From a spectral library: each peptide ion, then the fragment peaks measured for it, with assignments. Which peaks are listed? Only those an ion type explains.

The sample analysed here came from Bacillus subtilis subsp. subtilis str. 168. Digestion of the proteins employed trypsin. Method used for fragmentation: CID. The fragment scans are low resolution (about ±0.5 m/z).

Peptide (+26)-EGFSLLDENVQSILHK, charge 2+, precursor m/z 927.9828
429.22 (48) [b4-H2O] 447.30 (16) [b4] 542.34 (37) [b5-H2O] 543.29 (14) [b5-H2O isotope] 560.22 (15) [b5]
597.36 (29) [y5] 673.34 (18) [b6] 705.06 (14) [y12++] 725.50 (35) [y6] 748.77 (25) [y13++]
788.42 (13) [b7] 824.67 (18) [y7] 850.52 (12) [y15++] 918.87 (14) [prec-H2O++] 938.68 (15) [y8]
1050.71 (21) [y9-NH3] 1067.75 (52) [y9] 1068.65 (22) [y9 isotope] 1130.66 (47) [b10] 1131.63 (21) [b10 isotope]
1164.70 (13) [y10-H2O] 1182.69 (100) [y10] 1183.65 (41) [y10 isotope] 1295.79 (71) [y11] 1296.75 (26) [y11 isotope]
1408.88 (13) [y12]
Confidence: high